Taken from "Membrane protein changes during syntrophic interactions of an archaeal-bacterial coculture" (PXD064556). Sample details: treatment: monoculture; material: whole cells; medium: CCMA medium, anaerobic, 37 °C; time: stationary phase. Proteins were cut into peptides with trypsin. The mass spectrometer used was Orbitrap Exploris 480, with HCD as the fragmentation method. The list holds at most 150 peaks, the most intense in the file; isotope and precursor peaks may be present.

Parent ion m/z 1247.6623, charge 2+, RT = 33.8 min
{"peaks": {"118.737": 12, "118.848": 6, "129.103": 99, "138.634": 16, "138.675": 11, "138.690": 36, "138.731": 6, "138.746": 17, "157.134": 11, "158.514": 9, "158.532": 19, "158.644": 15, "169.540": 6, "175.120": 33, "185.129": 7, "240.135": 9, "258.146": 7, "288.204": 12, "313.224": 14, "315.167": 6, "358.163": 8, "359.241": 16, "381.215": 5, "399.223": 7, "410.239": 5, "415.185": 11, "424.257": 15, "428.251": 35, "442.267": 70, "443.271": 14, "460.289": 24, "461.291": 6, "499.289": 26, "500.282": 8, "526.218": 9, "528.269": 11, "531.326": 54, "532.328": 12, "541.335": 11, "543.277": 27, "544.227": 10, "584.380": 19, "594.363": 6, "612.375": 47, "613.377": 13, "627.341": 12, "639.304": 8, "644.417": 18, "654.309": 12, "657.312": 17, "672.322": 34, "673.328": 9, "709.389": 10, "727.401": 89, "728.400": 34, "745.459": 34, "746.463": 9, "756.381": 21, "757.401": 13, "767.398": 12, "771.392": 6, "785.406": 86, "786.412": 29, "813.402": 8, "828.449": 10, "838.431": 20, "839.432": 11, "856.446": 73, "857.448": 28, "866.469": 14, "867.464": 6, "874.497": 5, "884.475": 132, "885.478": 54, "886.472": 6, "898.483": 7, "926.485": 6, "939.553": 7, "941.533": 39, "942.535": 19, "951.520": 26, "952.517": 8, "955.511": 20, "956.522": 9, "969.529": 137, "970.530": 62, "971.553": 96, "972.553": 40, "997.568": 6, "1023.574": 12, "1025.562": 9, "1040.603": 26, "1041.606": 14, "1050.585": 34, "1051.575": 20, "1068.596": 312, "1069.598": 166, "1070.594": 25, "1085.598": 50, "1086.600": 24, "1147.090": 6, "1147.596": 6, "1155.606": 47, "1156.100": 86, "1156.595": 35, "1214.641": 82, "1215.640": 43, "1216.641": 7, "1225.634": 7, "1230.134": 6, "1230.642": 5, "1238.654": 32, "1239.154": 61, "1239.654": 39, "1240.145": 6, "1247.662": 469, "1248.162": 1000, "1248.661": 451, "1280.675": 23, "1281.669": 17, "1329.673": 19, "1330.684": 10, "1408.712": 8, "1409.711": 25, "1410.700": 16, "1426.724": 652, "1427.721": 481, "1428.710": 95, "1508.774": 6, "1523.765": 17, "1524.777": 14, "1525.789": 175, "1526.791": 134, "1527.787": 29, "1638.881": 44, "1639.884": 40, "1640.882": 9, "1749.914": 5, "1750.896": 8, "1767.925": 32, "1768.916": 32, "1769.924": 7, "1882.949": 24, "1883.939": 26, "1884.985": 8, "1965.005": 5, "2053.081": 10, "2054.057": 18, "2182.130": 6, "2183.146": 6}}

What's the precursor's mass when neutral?
That works out to 2493.310 Da: (m/z − 1.00728) × 2.

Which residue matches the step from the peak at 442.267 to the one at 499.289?
The separation is 57.022, consistent with glycine (G) at residue mass 57.021.

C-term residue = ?
R, arginine.

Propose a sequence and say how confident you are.
AIKEGLDEIVPDENPETIATAIR
Certainty: 99%

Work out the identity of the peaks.
175.12 (y1), 288.20 (y2), 359.24 (y3), 460.29 (y4), 531.33 (y5), 644.42 (y6), 745.46 (y7), 874.50 (y8), 971.55 (y9), 1085.60 (y10), 1214.64 (y11), 1329.67 (y12), 1426.72 (y13), 1525.79 (y14), 1638.88 (y15), 1767.93 (y16), 1882.95 (y17), 1155.61 (y21++), 185.13 (b2), 313.22 (b3), 442.27 (b4), 499.29 (b5), 612.38 (b6), 727.40 (b7), 856.45 (b8), 969.53 (b9), 1068.60 (b10), 1280.68 (b12), 1409.71 (b13), 1523.77 (b14), 1408.71 (y13-H2O), 1508.77 (y14-NH3), 1749.91 (y16-H2O), 1750.90 (y16-NH3), 424.26 (b4-H2O), 594.36 (b6-H2O), 709.39 (b7-H2O), 838.43 (b8-H2O), 951.52 (b9-H2O), 1050.59 (b10-H2O), 1051.58 (b10-NH3), 157.13 (a2), 584.38 (a6), 828.45 (a8), 941.53 (a9), 1040.60 (a10), 1238.65 (p-H2O++), 1239.15 (p-NH3++), 1247.66 (p++), 240.14 (KE-H2O internal), 258.15 (KE internal), 315.17 (KEG internal), 358.16 (LDE internal), 415.19 (EGLD internal), 428.25 (IKEG internal), 443.27 (b4 M+1), 461.29 (y4 M+1), 532.33 (y5 M+1), 613.38 (b6 M+1), 728.40 (b7 M+1), 746.46 (y7 M+1), 839.43 (b8-H2O M+1), 857.45 (b8 M+1), 942.54 (a9 M+1), 952.52 (b9-H2O M+1), 970.53 (b9 M+1), 972.55 (y9 M+1), 1041.61 (a10 M+1), 1069.60 (b10 M+1), 1070.59 (b10 M+2), 1086.60 (y10 M+1), 1156.10 (y21++ M+1), 1156.60 (y21++ M+2), 1215.64 (y11 M+1), 1216.64 (y11 M+2), 1239.65 (p-NH3++ M+1), 1248.16 (p++ M+1), 1248.66 (p++ M+2), 1281.67 (b12 M+1), 1330.68 (y12 M+1), 1427.72 (y13 M+1), 1524.78 (b14 M+1), 1526.79 (y14 M+1), 1527.79 (y14 M+2), 1639.88 (y15 M+1), 1640.88 (y15 M+2), 1768.92 (y16 M+1), 1769.92 (y16 M+2), 1883.94 (y17 M+1)

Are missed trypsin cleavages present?
1 missed, following K3.

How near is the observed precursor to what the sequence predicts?
The deviation from the calculated m/z of 1247.6554 is +5.5 ppm.

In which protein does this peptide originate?
Threonine synthase (thrC, Q6M0Y3, Methanococcus maripaludis), residues 274 to 296.